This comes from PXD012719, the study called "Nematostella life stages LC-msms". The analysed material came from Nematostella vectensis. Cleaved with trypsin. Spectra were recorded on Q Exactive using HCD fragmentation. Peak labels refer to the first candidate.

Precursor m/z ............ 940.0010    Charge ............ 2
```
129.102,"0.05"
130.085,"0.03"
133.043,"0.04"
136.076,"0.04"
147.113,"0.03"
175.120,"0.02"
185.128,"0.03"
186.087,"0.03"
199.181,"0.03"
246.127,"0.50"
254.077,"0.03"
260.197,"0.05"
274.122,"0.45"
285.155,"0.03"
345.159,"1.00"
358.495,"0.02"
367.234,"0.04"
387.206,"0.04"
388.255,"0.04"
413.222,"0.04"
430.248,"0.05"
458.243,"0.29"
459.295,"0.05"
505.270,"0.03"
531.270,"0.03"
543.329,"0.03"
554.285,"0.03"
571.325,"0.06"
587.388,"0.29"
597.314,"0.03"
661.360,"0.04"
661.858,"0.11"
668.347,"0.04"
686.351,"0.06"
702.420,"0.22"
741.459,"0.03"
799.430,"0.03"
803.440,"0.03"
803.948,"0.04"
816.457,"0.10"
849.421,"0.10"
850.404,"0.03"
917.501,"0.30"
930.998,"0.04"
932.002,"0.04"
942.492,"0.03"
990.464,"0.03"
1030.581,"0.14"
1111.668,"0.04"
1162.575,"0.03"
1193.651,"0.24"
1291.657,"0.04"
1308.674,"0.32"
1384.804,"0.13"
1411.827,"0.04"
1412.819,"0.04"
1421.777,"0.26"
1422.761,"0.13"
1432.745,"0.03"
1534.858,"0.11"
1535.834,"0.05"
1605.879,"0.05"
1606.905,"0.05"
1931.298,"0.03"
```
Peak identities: 147.113 -> y1; 260.197 -> y2; 388.255 -> y3; 459.295 -> y4; 587.388 -> y5; 702.420 -> y6; 816.457 -> y7; 917.501 -> y8; 1030.581 -> y9; 1193.651 -> y10; 1308.674 -> y11; 1421.777 -> y12; 1534.858 -> y13; 1605.879 -> y14; 803.440 -> y14++; 274.122 -> b2; 345.159 -> b3; 458.243 -> b4; 571.325 -> b5; 686.351 -> b6; 849.421 -> b7; 129.102 -> y1-H2O; 130.085 -> y1-NH3; 799.430 -> y7-NH3; 1291.657 -> y11-NH3; 668.347 -> b6-H2O; 133.043 -> a1; 246.127 -> a2; 430.248 -> a4; 543.329 -> a5; 930.998 -> precursor-H2O++; 185.128 -> int LA; 136.076 -> immonium Y; 803.948 -> y14++ isotope
First choice: C[Carbamidomethyl]LALLDYLTNN[Deamidated]KAQLK (probable)
Mods: carbamidomethylation on C1 and deamidation on N11
Theoretical neutral mass: 1877.9921 Da
Error: -2.5 ppm
Matched intensity: 80%
Bond coverage: 14 of 15
Precursor neutral mass: 1877.987 Da
Residues whose order the peaks leave open: C1-L2